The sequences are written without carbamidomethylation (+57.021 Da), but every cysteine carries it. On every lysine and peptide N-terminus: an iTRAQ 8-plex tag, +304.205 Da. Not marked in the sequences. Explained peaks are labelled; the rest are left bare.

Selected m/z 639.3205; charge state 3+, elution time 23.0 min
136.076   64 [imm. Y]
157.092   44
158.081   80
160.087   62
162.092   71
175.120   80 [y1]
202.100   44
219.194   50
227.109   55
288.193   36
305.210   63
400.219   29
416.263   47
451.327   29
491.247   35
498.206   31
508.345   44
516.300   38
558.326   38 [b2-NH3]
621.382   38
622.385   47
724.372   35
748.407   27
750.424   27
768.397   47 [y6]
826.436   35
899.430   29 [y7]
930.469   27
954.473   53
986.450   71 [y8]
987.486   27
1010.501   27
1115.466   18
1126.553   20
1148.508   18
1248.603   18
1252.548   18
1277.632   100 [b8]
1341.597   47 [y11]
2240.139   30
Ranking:
1. RNPEESMEYSTIR: 99%
Modifications: only the fixed ones
Mass error: -0.8 ppm
Cleavages seen: 6 of 12
Protein: Immunoglobulin domain-containing protein (CD300LF, A0ABI8AF61)
Observed mass: 1914.940 Da

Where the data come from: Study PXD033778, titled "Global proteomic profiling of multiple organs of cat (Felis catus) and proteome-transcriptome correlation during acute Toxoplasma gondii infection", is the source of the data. Organism(s): Felis catus. Experimental condition: time: 7 days post-infection. The protease here was trypsin. Tandem mass spectra were obtained on TripleTOF 5600.